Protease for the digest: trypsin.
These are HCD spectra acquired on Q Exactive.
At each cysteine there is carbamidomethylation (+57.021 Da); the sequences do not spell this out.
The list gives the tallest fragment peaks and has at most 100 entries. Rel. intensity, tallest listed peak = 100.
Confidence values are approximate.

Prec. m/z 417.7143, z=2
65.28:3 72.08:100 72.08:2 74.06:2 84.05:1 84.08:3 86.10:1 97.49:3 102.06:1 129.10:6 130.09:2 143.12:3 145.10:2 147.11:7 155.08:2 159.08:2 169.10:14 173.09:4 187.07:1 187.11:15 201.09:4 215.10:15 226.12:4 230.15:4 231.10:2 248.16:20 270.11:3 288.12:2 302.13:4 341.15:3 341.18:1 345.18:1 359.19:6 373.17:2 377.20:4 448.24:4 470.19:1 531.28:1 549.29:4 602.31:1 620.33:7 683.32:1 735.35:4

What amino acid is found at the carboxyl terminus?
It is lysine (K).

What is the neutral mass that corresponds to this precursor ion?
833.414 Da, obtained as 2 × (m/z − 1.00728).

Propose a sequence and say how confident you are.
VDATAETK (secure)

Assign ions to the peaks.
147.11 -> y1 | 248.16 -> y2 | 377.20 -> y3 | 448.24 -> y4 | 549.29 -> y5 | 620.33 -> y6 | 735.35 -> y7 | 215.10 -> b2 | 129.10 -> y1-H2O | 130.09 -> y1-NH3 | 230.15 -> y2-H2O | 359.19 -> y3-H2O | 531.28 -> y5-H2O | 602.31 -> y6-H2O | 187.11 -> a2 | 145.10 -> int(AT-CO) | 155.08 -> int(AT-H2O) | 159.08 -> int(DA-CO) | 173.09 -> int(AT) | 187.07 -> int(DA) | 201.09 -> int(AE) | 231.10 -> int(ET) | 270.11 -> int(DAT-H2O) | 288.12 -> int(DAT) | 302.13 -> int(TAE) | 373.17 -> int(ATAE) | 72.08 -> V immonium | 74.06 -> T immonium | 84.05 -> E-H2O immonium | 84.08 -> K-NH3 immonium | 102.06 -> E immonium

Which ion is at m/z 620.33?
The peak at m/z 620.33 is the ion y6, which here means the last 6 residues (ATAETK), charge 1+.

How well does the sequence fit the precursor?
Computed m/z 417.7138, giving +1.2 ppm error.

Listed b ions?
b2.